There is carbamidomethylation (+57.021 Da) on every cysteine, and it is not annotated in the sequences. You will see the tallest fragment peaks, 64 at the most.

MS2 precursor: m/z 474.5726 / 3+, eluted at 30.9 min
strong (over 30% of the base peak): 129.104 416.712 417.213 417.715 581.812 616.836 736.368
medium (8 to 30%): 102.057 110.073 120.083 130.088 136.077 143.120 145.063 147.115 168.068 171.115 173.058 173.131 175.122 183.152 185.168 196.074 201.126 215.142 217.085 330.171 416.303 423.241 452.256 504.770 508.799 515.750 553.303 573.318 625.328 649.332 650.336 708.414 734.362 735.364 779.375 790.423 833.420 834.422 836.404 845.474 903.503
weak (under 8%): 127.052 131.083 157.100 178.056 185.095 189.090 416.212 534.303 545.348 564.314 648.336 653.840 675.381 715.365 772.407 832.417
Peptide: DGSGPYHYELRK 99%
Modified residues: none
Molecular formula: C63H92N18O20
Calculated monoisotopic mass: 1420.6735 Da
Precursor mass error: +15.8 ppm
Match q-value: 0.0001
Observed mass: 1420.696 Da
Order not fixed by the main ion series: L10-R11
Peak labels: 129.104: y1-H2O, 581.812: y9 2+, 625.328: y10 2+, 145.063: a2, 173.058: b2, 136.077: imm(Y), 553.303: y8 2+, 147.115: y1, 110.073: imm(H), 708.414: y5, 423.241: y6 2+, 845.474: y6, 130.088: y1-NH3, 504.770: y7 2+, 416.303: y3, 102.057: imm(E), 545.348: y4, 653.840: y11 2+

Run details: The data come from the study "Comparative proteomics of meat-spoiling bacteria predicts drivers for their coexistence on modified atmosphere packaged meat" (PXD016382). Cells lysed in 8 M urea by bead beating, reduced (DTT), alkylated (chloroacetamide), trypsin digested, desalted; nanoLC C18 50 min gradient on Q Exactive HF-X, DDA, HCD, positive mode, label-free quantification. Protein digestion was performed with trypsin. The instrument in this experiment was Q Exactive HF-X; ions were fragmented by HCD.